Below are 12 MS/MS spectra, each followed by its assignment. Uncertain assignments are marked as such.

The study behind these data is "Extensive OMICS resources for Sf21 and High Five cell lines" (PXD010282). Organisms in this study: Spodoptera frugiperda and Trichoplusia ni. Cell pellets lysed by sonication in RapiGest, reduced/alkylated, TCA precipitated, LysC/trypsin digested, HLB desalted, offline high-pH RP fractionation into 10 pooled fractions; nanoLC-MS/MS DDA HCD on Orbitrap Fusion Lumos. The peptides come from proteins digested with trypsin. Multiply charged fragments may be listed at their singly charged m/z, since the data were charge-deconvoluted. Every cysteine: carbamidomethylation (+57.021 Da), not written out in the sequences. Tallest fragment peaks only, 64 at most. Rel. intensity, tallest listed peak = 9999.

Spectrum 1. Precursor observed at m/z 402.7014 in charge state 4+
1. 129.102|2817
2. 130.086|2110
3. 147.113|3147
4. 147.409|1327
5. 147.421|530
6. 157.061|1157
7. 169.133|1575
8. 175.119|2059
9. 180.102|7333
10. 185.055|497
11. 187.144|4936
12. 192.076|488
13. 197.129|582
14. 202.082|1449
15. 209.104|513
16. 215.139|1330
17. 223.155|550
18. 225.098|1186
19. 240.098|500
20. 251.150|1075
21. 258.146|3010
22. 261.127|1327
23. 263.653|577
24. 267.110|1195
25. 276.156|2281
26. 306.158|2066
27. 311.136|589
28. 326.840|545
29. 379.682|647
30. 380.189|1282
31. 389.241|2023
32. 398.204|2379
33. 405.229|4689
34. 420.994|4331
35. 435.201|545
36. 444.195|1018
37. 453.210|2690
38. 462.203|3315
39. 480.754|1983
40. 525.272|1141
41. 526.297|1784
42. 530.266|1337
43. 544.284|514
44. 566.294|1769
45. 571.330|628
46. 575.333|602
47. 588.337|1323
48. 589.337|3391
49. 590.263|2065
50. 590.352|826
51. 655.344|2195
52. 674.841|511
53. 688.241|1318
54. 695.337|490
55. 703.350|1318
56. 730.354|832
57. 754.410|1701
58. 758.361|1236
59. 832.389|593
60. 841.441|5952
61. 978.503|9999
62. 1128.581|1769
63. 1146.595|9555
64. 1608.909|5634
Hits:
* LM[+15.9949]SNPAHSVEHIEK, very high
Theoretical neutral mass: 1606.7773 Da | Residues the ladder does not order: L1-M2, S3-N4
Fragment ions: y(1)-H2O at 129.10, y(1)-NH3 at 130.09, y(1) at 147.11, b(2)-CH4SO at 197.13, internal SN at 202.08, internal AH at 209.10, internal HI-CO at 223.16, internal HS at 225.10, internal HI at 251.15, y(2)-H2O at 258.15, b(2) at 261.13, y(4)(2+) at 263.65, internal EH at 267.11, y(2) at 276.16, internal PAH at 306.16, y(8)(3+) at 326.84, y(3) at 389.24, prec-H2O(4+) at 398.20, b(4)-H2O at 444.20, internal HSVE at 453.21, b(4) at 462.20, y(8)-H2O(2+) at 480.75, y(9)(2+) at 525.27, y(4) at 526.30, b(6)-CH4SO at 566.29, y(5) at 655.34, b(7)-CH4SO at 703.35, y(6) at 754.41, y(7) at 841.44, y(8) at 978.50, y(10)-H2O at 1128.58, y(10) at 1146.60

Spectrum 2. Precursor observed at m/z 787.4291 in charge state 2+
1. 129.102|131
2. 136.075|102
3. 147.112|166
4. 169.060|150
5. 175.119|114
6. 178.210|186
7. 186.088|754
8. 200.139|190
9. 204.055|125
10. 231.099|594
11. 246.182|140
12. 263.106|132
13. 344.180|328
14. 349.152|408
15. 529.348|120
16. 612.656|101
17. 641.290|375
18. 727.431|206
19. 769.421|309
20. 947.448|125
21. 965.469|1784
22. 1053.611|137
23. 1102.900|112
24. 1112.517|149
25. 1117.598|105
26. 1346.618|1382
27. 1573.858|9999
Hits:
* TEIIM[+15.9949]DKPEAAIVK, high
Theoretical neutral mass: 1572.8433 Da | Taxon: Trichoplusia ni | Residues the ladder does not order: T1-E2, M5-K7, P8-I12
Fragment ions: y(1)-H2O at 129.10, y(1) at 147.11, b(2) at 231.10, y(2) at 246.18, b(3) at 344.18, y(7) at 727.43, y(10) at 1117.60, prec at 1573.86

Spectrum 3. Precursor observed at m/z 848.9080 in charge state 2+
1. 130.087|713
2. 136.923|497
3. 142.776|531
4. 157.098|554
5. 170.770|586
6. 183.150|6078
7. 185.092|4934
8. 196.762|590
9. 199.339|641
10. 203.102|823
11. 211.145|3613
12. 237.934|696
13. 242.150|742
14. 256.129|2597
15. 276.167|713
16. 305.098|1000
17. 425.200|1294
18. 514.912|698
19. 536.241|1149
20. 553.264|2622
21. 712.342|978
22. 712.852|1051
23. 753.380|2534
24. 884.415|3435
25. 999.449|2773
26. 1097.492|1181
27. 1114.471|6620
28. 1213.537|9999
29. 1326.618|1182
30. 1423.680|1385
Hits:
* TTAPIVDDMSIQYDK, very high
Theoretical neutral mass: 1695.8026 Da | Taxon: Trichoplusia ni | Residues the ladder does not order: S10-I11, Y13-K15
Fragment ions: y(1)-NH3 at 130.09, internal PI-CO at 183.15, b(2)-H2O at 185.09, b(2) at 203.10, internal PI at 211.15, internal IQ at 242.15, b(3)-H2O at 256.13, y(3) at 425.20, y(4)-NH3 at 536.24, y(4) at 553.26, y(12)(2+) at 712.34, y(6) at 753.38, y(7) at 884.42, y(8) at 999.45, y(9) at 1114.47, y(10) at 1213.54, y(11) at 1326.62, y(12) at 1423.68

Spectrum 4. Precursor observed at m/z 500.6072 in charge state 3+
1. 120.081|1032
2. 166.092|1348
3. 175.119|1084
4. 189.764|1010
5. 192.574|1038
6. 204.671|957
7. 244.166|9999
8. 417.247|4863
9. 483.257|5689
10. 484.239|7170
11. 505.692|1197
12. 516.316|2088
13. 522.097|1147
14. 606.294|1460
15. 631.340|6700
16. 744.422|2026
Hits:
* QVAQESLLDVLER, high
Theoretical neutral mass: 1498.7991 Da | Taxon: Trichoplusia ni | Residues the ladder does not order: Q1-L7, L11-E12
Fragment ions: y(1) at 175.12, y(3) at 417.25, y(4) at 516.32, y(5) at 631.34, y(6) at 744.42

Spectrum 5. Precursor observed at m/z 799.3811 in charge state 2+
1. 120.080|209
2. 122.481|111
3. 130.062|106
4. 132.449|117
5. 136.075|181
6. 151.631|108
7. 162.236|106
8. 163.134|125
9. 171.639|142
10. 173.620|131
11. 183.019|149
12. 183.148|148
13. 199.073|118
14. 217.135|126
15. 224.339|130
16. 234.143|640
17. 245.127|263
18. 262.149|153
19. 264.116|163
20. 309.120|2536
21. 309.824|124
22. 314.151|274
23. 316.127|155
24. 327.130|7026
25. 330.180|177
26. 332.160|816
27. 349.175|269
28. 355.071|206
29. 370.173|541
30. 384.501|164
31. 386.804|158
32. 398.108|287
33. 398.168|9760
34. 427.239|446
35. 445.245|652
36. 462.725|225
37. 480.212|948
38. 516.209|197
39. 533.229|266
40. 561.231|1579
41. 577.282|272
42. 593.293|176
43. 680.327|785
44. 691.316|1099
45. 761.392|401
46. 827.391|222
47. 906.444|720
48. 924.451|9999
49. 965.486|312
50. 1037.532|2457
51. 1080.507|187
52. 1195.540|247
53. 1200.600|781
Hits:
* [-17.0265]-QSQAYIPFSLMDSK, very high
Theoretical neutral mass: 1596.7494 Da | Taxon: Trichoplusia ni | Residues the ladder does not order: Q1-S2, S13-K14
Fragment ions: immonium F at 120.08, immonium Y at 136.08, b(2) at 199.07, internal PF-CO at 217.14, y(2) at 234.14, internal PF at 245.13, b(3)-H2O at 309.12, internal PFS-H2O at 314.15, b(3) at 327.13, internal PFS at 332.16, y(3) at 349.18, a(4) at 370.17, b(4) at 398.17, internal AYIP at 445.25, y(8)(2+) at 462.73, y(4) at 480.21, b(5) at 561.23, y(5) at 593.29, y(6) at 680.33, internal PFSLMD at 691.32, y(7) at 827.39, y(8)-H2O at 906.44, y(8) at 924.45, y(9) at 1037.53, y(10) at 1200.60

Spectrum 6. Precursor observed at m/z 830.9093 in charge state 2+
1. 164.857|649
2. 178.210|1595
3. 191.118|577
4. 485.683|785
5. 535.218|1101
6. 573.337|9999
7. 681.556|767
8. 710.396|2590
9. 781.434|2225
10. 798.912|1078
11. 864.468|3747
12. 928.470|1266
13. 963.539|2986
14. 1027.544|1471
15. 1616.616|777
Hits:
* FANSDVVM[+15.9949]AHPTISR, high
Theoretical neutral mass: 1659.8039 Da | Taxon: Trichoplusia ni | Residues the ladder does not order: F1-D5, P11-R15
Fragment ions: a(2) at 191.12, b(5) at 535.22, y(5) at 573.34, y(6) at 710.40, y(7) at 781.43, prec-CH4SO(2+) at 798.91, y(8)-CH4SO at 864.47, y(8) at 928.47, y(9)-CH4SO at 963.54, y(9) at 1027.54

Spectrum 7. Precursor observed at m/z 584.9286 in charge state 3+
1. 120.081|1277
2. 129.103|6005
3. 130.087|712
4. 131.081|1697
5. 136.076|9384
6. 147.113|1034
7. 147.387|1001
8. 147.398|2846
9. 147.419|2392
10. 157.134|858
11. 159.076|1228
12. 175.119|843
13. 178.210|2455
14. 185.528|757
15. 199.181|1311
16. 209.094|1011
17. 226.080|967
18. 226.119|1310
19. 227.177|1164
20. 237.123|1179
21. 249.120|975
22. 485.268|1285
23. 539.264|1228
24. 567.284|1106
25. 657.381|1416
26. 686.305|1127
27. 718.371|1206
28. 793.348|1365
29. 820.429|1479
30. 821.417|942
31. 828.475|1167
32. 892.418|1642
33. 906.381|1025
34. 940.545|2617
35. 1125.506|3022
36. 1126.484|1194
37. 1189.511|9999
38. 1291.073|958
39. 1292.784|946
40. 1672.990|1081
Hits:
* GTYNKPGEGYM[+15.9949]MNFK, high
Theoretical neutral mass: 1751.7647 Da | Taxon: Trichoplusia ni | Residues the ladder does not order: G1-T2, Y3-K5, P6-E8, G9-Y10, M12-F14
Fragment ions: immonium F at 120.08, y(1)-H2O at 129.10, y(1)-NH3 at 130.09, a(2) at 131.08, immonium Y at 136.08, y(1) at 147.11, b(2) at 159.08, y(4) at 539.26, y(5) at 686.31, y(7) at 906.38, y(10)-CH4SO at 1125.51, y(10) at 1189.51

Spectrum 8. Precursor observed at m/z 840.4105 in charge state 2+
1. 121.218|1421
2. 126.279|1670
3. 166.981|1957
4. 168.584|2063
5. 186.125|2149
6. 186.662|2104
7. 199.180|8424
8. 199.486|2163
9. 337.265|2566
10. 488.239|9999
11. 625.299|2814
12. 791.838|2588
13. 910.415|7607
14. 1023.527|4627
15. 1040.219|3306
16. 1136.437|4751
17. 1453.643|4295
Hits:
* LLDAEDIAVDHPDEK, high
Theoretical neutral mass: 1678.8050 Da | Residues the ladder does not order: D3-D6, A8-D10, P12-K15
Fragment ions: a(2) at 199.18, y(4) at 488.24, y(5) at 625.30, y(8) at 910.42, y(9) at 1023.53, y(13) at 1453.64

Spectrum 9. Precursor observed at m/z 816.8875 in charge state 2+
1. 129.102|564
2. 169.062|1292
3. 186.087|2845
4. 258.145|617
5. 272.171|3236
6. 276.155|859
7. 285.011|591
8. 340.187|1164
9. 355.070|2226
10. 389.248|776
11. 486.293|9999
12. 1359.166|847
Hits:
* GQESMNSNWLPLEK, low
Fragment ions: y(1)-H2O at 129.10, b(2)-NH3 at 169.06, b(2) at 186.09, y(2)-H2O at 258.15, y(2) at 276.16, internal PLE at 340.19, y(4) at 486.29

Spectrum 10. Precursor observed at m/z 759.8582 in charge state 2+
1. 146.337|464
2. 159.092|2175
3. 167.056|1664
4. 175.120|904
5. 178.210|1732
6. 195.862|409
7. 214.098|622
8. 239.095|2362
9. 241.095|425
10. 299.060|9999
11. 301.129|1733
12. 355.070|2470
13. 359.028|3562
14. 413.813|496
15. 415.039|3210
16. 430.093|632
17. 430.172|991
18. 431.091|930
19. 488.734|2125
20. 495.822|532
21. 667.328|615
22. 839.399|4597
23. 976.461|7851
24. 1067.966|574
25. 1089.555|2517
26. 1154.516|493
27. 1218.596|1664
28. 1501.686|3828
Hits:
* WNELHNNTSTFR, high
Theoretical neutral mass: 1517.7011 Da | Taxon: Trichoplusia ni | Residues the ladder does not order: W1-N2, N6-F11
Fragment ions: immonium W at 159.09, y(1) at 175.12, b(2) at 301.13, b(3) at 430.17, y(8)(2+) at 488.73, y(7) at 839.40, y(8) at 976.46, y(9) at 1089.56, y(10) at 1218.60

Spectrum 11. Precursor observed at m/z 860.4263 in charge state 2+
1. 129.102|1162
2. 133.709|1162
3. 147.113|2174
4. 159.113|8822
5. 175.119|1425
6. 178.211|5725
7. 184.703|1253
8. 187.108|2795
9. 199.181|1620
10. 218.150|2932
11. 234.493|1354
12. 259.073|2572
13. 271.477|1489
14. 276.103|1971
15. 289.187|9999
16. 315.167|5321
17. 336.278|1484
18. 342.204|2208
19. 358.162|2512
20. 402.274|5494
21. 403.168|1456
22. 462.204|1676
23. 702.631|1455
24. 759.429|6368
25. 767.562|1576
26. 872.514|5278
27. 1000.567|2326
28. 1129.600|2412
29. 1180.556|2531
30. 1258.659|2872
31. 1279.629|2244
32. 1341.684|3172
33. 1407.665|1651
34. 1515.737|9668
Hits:
* SVQM[+15.9949]EEQIDELIAAK, very high
Theoretical neutral mass: 1718.8397 Da | Taxon: Trichoplusia ni | Residues the ladder does not order: S1-V2, D9-L11
Fragment ions: y(1)-H2O at 129.10, y(1) at 147.11, a(2) at 159.11, b(2) at 187.11, y(2) at 218.15, internal QM[+15.9949] at 276.10, y(3) at 289.19, b(3) at 315.17, internal IDE at 358.16, y(4) at 402.27, b(4) at 462.20, y(7) at 759.43, y(8) at 872.51, y(9) at 1000.57, y(10) at 1129.60, y(11) at 1258.66, y(13)-H2O at 1515.74

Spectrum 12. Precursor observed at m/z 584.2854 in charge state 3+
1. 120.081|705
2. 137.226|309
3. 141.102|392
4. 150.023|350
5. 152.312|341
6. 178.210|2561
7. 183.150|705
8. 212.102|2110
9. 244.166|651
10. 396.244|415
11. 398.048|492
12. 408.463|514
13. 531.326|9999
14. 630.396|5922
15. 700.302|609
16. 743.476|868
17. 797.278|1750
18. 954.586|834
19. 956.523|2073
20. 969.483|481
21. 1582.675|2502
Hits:
* DGM[+15.9949]NESFPNLVGLVSR, high
Theoretical neutral mass: 1749.8356 Da | Taxon: Trichoplusia ni | Residues the ladder does not order: D1-F7, P8-N9, G12-R16
Fragment ions: immonium F at 120.08, internal PN at 212.10, y(5) at 531.33, y(6) at 630.40, y(7) at 743.48, b(7) at 797.28, y(9) at 954.59